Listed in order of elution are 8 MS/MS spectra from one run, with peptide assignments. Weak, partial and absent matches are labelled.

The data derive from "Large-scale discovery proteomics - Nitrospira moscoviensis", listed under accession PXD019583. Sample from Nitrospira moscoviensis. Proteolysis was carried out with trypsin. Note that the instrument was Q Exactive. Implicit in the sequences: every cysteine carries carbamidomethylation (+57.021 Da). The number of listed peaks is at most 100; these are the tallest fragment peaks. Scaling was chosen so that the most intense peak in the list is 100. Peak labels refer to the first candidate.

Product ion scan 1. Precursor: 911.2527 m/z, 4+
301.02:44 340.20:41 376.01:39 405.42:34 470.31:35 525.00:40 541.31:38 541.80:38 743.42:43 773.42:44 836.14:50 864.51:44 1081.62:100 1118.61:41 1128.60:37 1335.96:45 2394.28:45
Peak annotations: y7 = 743.42 | y11 = 1081.62 | y11++ = 541.31 | PNK internal = 340.20
First choice: LQPNKPNKPNKQEKPLLGITM[+15.9949]GDPAGIGPEVITK picked at isotope +3
Estimated probability: 0.50

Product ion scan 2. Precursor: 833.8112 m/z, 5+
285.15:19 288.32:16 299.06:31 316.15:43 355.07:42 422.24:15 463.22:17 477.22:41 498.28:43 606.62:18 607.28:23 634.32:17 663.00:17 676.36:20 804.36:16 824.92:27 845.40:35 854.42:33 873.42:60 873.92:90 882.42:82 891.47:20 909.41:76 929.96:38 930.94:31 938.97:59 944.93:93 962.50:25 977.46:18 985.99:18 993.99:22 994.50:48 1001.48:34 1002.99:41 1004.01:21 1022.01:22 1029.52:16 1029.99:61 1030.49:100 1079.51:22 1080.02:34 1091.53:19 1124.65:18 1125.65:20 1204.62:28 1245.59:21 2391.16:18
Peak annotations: y8++ = 498.28 | y15++ = 882.42 | y16++ = 938.97 | y17++ = 1002.99 | y31+++ = 1091.53 | b10 = 977.46 | b17++ = 845.40 | b19++ = 909.41 | b19+++ = 606.62 | b20++ = 944.93 | b21++ = 1001.48 | b22++ = 1029.99 | b23++ = 1079.51 | b37+++ = 1245.59 | y15-H2O++ = 873.42 | y15-NH3++ = 873.92 | y16-H2O++ = 929.96 | y17-H2O++ = 993.99 | y17-NH3++ = 994.50 | b5-H2O = 477.22 | GVQ internal = 285.15 | b22++ M+1 = 1030.49 | b23++ M+1 = 1080.02
First choice: DGGKHPSPNSGRPEAAMAGALGVQLGGVNYYDGRPQERPR picked at isotope +3
Estimated probability: 0.90

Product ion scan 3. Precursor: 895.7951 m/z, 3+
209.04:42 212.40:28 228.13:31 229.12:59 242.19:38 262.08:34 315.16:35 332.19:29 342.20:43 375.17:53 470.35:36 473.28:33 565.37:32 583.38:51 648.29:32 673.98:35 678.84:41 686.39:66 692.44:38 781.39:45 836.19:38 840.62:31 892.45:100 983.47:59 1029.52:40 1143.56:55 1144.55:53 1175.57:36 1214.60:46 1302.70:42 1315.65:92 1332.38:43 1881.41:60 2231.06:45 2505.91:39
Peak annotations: y3 = 332.19 | y11 = 1175.57 | y19++ = 983.47 | b2 = 229.12 | b3 = 342.20 | b5 = 583.38 | b12 = 1302.70 | y3-NH3 = 315.16 | b5-H2O = 565.37
First choice: EVIKLHPEDAVAHAN[+0.9840]LACALAEQGK
Estimated probability: 0.80

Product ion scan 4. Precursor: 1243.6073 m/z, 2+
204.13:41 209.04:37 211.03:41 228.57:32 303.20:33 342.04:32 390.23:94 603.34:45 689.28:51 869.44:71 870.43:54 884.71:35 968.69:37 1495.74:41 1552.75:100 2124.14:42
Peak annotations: y2 = 204.13 | y3 = 303.20 | y4 = 390.23 | y6 = 603.34 | y8 = 869.44 | y14 = 1495.74 | y15 = 1552.75
First choice: ILGSCMATVGQVGNLDHENVSVGK picked at isotope +1
Estimated probability: 0.90

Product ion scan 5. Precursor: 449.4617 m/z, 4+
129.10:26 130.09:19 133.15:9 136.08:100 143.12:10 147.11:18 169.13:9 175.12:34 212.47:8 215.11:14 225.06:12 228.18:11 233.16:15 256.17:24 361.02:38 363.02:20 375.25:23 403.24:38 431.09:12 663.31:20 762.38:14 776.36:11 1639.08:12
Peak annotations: y1 = 147.11 | y6 = 776.36 | b2 = 256.17 | b3 = 403.24 | y1-H2O = 129.10 | y1-NH3 = 130.09 | a2 = 228.18 | a3 = 375.25 | immonium Y = 136.08
First choice: RVFYDAEHFFDGYK picked at isotope +1
Estimated probability: 0.75

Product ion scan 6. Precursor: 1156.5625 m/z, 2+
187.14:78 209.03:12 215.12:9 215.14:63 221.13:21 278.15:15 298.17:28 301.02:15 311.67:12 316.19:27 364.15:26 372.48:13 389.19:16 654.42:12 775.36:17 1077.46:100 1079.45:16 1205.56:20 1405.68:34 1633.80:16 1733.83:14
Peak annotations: y2 = 278.15 | y9 = 1077.46 | y10 = 1205.56 | y12 = 1405.68 | y16 = 1733.83 | b2 = 215.14 | b3 = 316.19 | y3-NH3 = 389.19 | b3-H2O = 298.17 | b8-H2O = 775.36 | a2 = 187.14 | TFD internal = 364.15
First choice: TITFDTGGISLKPAENMEQMK picked at isotope +1
Estimated probability: 0.90

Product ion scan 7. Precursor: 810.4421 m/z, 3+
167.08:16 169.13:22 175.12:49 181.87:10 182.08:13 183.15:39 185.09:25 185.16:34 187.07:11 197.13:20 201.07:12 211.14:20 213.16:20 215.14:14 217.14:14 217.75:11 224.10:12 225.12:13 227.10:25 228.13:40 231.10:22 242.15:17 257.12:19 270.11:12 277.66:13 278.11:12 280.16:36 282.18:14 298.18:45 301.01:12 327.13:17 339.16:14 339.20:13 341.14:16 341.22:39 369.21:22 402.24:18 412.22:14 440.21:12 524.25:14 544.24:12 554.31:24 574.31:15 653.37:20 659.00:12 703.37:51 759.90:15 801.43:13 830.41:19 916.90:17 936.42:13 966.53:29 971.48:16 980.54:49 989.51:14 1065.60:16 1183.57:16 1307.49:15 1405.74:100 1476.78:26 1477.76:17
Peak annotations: y1 = 175.12 | y4 = 554.31 | y4++ = 277.66 | y5 = 653.37 | y8 = 966.53 | y9 = 1065.60 | y12 = 1405.74 | y12++ = 703.37 | y13 = 1476.78 | b2 = 213.16 | b3 = 341.22 | a2 = 185.16 | PSL-H2O internal = 280.16 | LAP internal = 282.18 | PSL internal = 298.18 | PEN internal = 341.14 | PSLA internal = 369.21 | QSVP internal = 412.22 | PENV internal = 440.21
First choice: LVQQSVPSLAPENVEALVHELR picked at isotope +1
Estimated probability: 0.90

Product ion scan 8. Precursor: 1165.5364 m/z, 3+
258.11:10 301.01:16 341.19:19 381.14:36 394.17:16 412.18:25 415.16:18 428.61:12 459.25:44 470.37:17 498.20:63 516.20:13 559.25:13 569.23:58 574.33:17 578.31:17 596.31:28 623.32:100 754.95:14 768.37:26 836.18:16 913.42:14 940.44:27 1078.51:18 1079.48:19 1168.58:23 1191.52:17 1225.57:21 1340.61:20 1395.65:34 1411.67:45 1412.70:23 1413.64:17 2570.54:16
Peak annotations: y4 = 459.25 | y5 = 596.31 | y7 = 768.37 | y10 = 1225.57 | y19++ = 1079.48 | b10 = 1078.51 | y5-H2O = 578.31 | y8-H2O = 913.42 | b5-H2O = 412.18 | b6-H2O = 559.25
First choice: EAAGTFEQLMKEYGDQGAVQNFFYGDHPTNK picked at isotope +2
Estimated probability: 0.55